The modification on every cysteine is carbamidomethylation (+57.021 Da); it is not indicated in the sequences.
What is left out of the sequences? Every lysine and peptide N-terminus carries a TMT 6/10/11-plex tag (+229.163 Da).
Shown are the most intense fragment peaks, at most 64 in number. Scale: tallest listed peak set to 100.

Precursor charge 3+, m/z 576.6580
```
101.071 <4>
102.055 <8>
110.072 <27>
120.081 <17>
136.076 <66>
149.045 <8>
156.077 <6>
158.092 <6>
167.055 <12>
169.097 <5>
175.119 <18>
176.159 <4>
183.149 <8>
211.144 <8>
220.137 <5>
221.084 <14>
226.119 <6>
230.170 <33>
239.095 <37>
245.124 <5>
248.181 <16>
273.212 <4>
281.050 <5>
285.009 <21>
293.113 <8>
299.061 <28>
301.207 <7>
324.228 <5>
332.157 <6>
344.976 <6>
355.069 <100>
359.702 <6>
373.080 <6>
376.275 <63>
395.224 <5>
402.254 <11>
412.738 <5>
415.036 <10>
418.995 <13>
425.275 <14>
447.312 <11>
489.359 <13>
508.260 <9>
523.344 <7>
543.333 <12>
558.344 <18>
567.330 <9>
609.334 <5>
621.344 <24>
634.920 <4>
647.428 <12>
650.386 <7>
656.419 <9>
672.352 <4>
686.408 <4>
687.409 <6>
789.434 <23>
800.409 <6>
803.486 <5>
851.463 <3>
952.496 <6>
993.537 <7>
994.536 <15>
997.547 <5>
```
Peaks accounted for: 376.275 (y1), 489.359 (y2), 647.428 (y4), 508.260 (b2), 621.344 (b3), 789.434 (b5), 952.496 (b6), 993.537 (y7-NH3), 332.157 (int(PAY)), 102.055 (immonium E), 136.076 (immonium Y), 230.170 (whole tag)
Peptide matches:
1) DYIPAYEASLK	99%
Elemental formula: C75[13C]8H128N14[15N]2O23
Monoisotopic mass: 1726.9547 Da
Share of listed intensity explained: 31%
Bond coverage: 7 of 10
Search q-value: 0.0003
Neutral mass: 1726.952 Da
Order taken from the database: D1-Y2, P4-A5, A8-S9

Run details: The sample material stems from Oceanidesulfovibrio marinus. Recorded for this sample: run type: fraction series; strain: CS1; material: cells. Protease: trypsin. MS instrument: Q Exactive Plus | fragmentation: HCD.